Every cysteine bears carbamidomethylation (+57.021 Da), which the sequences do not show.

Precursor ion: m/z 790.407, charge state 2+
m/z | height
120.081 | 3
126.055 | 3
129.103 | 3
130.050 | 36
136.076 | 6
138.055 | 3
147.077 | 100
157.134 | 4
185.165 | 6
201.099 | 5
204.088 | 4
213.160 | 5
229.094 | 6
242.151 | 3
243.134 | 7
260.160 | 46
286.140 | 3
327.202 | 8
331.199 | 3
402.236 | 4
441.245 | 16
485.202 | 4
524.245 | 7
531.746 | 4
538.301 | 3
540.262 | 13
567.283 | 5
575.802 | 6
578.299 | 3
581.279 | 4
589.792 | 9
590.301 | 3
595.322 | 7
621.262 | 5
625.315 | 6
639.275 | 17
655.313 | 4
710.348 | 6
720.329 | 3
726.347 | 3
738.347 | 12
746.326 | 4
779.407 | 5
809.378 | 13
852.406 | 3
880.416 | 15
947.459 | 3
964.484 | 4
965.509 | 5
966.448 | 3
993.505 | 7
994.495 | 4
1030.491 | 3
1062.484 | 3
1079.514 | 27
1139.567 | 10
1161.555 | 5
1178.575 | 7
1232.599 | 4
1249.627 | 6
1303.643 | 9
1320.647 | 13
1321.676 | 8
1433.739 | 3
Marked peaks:
130.050 → y1-17
147.077 → y1
185.165 → a2
201.099 → int. NN-28
213.160 → b2
229.094 → int. NN
242.151 → y2-18
243.134 → y2-17
260.160 → y2
286.140 → int. DVA
327.202 → b3
331.199 → y3
402.236 → y4
441.245 → b4
485.202 → int. PSGQD
524.245 → int. PGPSGQ
538.301 → b5
578.299 → b6-17
595.322 → b6
779.407 → b8
947.459 → b10-17
964.484 → b10
1062.484 → b11-17
1079.514 → b11
1139.567 → y12
1161.555 → b12-17
1178.575 → b12
1232.599 → b13-17
1249.627 → b13
1303.643 → b14-17
1320.647 → b14
1433.739 → b15
Call: LVNNPGPSGQDVAALQ (0.99)
Mods: none
Formula: C67H110N20O24
Calculated mass: 1578.8002 Da
Intensity explained: 66%
Bond coverage: 12 of 15
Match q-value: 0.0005
Protein: DNA, SC111 (AO090701000867, Q2U7E8)
Neutral mass: 1578.799 Da
Cleavage: one end was not made by the enzyme

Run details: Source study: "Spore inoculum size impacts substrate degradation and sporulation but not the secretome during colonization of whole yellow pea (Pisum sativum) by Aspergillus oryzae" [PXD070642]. The study covers Lathyrus oleraceus and Aspergillus oryzae RIB40. Proteins were digested with trypsin. Note that the instrument was Orbitrap Exploris 480.